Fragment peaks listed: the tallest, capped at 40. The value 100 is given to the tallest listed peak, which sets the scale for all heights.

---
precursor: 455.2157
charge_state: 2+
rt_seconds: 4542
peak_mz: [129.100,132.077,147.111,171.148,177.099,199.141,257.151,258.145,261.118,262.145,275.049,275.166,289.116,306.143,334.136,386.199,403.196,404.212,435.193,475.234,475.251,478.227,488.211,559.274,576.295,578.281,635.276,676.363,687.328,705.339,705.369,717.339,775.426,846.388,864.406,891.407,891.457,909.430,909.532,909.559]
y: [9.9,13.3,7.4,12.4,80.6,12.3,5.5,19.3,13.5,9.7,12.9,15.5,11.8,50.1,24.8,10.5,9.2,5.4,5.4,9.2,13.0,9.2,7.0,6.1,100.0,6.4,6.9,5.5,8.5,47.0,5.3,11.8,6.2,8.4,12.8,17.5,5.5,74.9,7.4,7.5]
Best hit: (cam)-FETAEQK
Confidence in the match: 85%
Mods: carbamidomethylation on the N-terminus
Molecular formula: C39H60N10O15
Intensity explained: 68%
Bond coverage: 6 of 6
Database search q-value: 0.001
Protein match: DNA-binding protein HU (hup, O25506)
Protein positions: 51-57
Species: Helicobacter pylori
Precursor neutral mass: 908.417 Da
Residues the ladder does not order: none
Peak annotations: 129.100 (y1-H2O); 147.111 (y1); 177.099 (a1); 258.145 (y2-NH3); 306.143 (a2); 334.136 (b2); 386.199 (y3-H2O); 404.212 (y3); 435.193 (b3); 475.251 (y4); 488.211 (b4-H2O); 559.274 (y5-NH3); 576.295 (y5); 635.276 (b5); 687.328 (y6-H2O); 705.339 (y6); 909.430 (parent)

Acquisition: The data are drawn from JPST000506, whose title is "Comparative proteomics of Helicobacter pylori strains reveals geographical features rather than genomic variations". Sample details: organism: Helicobacter pylori. Proteins were cut into peptides with trypsin.